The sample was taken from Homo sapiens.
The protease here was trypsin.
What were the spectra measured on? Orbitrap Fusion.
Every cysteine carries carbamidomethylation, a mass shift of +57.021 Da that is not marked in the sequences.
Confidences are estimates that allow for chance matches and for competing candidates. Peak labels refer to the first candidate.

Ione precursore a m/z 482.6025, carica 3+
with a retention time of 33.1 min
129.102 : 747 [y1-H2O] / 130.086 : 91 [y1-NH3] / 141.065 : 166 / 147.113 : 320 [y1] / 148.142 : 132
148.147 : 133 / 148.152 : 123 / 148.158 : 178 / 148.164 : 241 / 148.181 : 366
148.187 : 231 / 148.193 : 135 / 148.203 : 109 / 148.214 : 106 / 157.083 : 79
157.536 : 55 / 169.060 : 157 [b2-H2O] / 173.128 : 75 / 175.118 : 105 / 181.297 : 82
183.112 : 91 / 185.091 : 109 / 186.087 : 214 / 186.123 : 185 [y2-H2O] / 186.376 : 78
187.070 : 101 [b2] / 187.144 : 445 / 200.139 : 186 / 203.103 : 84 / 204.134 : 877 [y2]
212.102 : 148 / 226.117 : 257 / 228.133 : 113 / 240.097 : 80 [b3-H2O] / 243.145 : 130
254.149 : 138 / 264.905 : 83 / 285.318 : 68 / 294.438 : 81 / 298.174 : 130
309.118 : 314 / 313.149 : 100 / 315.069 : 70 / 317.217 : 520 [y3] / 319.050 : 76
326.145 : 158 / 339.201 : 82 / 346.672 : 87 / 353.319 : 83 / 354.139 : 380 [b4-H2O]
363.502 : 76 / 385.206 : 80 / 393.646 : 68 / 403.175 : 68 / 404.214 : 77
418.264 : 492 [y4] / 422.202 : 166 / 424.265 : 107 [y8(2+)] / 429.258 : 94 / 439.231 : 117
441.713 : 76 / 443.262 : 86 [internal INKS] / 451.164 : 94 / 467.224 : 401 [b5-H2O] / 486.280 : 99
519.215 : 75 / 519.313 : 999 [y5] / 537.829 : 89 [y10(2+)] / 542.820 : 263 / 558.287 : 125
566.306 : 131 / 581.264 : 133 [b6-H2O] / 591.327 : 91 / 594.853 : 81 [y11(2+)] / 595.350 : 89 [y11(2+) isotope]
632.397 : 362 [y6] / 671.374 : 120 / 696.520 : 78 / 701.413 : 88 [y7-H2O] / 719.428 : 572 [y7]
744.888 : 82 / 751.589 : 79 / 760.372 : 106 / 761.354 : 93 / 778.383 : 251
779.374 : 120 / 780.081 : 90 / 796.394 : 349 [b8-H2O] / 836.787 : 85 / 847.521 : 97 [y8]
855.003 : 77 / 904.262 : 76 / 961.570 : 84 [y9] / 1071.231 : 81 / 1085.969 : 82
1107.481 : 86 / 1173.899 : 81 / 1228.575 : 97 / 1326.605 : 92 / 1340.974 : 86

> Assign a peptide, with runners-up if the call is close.
EGANINKSLTTLGK
Probability: 0.99

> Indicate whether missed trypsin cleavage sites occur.
The enzyme failed to cut after K7, giving a count of 1.

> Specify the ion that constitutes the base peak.
m/z: 519.313 | Ion: y5 | Description: the last 5 residues (TTLGK), charge 1+

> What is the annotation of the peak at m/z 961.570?
m/z 961.570 is assigned as y9, that is, the last 9 residues (NKSLTTLGK), charge 1+.

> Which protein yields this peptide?
Kinesin-like protein KIF1C (KIF1C, O43896), residues 267 to 280 (shared; other genes: 2).